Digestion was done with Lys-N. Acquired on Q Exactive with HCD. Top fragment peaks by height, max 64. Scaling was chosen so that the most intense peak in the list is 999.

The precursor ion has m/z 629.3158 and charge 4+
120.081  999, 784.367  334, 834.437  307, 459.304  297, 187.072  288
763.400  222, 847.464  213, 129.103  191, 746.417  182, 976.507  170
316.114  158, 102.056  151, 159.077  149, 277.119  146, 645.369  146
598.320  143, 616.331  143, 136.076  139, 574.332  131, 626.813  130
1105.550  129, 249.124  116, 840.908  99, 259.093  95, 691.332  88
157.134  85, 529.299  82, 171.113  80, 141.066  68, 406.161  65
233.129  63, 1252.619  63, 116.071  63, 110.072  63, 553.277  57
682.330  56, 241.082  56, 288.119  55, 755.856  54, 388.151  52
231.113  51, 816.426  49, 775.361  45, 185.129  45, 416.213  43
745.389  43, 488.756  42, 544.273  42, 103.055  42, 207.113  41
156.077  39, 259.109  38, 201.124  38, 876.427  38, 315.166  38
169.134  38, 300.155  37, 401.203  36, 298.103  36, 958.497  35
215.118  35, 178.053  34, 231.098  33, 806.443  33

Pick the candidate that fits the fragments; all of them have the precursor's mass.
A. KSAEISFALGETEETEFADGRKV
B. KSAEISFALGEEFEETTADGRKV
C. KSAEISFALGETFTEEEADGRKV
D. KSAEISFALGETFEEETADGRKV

It is B, KSAEISFALGEEFEETTADGRKV. Matches among the b and y ions: 14 for A, 21 for B, 13 for C and 14 for D.

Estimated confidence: very strong
Annotation: 102.06 is E immonium; 120.08 is F immonium; 141.07 is internal-SA-H2O; 157.13 is internal-AL-CO; 159.08 is internal-SA; 171.11 is internal-LG; 185.13 is internal-AL; 187.07 is internal-GE; 201.12 is internal-IS; 231.10 is internal-ET; 241.08 is internal-EE-H2O; 249.12 is internal-EF-CO; 259.09 is internal-EE; 259.11 is internal-EF-H2O; 277.12 is internal-EF; 288.12 is internal-SAE; 298.10 is internal-GEE-H2O; 300.16 is b6-NH3^2; 316.11 is internal-GEE; 388.15 is internal-EEF-H2O; 401.20 is internal-SAEI; 406.16 is internal-EEF; 416.21 is b4; 459.30 is y4; 488.76 is y9^2; 529.30 is b5; 544.27 is y10-H2O^2; 553.28 is y10^2; 574.33 is y5; 598.32 is b6-H2O; 616.33 is b6; 626.81 is y11^2; 645.37 is y6; 682.33 is y12-H2O^2; 691.33 is y12^2; 745.39 is b7-H2O; 746.42 is y7; 755.86 is y13^2; 763.40 is b7; 775.36 is y14-H2O^2; 784.37 is y14^2; 806.44 is a8; 816.43 is b8-H2O; 834.44 is b8; 840.91 is y15^2; 847.46 is y8; 876.43 is y16^2; 958.50 is y9-H2O; 976.51 is y9; 1105.55 is y10; 1252.62 is y11